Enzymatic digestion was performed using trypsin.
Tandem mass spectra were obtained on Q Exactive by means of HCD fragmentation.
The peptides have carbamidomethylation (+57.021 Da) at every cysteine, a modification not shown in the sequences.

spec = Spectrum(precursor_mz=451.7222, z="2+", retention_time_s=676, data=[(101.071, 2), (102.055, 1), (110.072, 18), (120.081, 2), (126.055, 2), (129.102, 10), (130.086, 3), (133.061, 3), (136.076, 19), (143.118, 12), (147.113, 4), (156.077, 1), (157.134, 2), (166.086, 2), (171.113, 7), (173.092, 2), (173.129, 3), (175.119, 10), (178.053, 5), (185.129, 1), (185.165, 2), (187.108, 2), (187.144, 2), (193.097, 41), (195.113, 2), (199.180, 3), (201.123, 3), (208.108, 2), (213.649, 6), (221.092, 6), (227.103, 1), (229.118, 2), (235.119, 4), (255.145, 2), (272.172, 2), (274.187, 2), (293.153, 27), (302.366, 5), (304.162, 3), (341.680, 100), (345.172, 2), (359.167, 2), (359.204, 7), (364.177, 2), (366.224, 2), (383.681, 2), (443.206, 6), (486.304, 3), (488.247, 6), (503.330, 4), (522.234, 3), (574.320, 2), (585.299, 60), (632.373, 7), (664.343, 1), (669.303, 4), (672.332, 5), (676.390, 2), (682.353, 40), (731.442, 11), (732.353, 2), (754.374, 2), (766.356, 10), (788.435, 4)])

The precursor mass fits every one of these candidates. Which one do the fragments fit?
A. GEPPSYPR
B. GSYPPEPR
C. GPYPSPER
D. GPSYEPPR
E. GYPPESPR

E. Compare the matched b and y ions: 2 for A, 2 for B, 5 for C, 2 for D and 9 for E.

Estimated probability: 0.99
Interpreted peaks:
102.055 immonium E
136.076 immonium Y
175.119 y1+
193.097 a2+
195.113 int. PP
221.092 b2+
227.103 int. PE
255.145 y2-NH3+
272.172 y2+
293.153 y5++
341.680 y6++
359.204 y3+
443.206 precursor-NH3++
488.247 y4+
585.299 y5+
664.343 y6-H2O+
682.353 y6+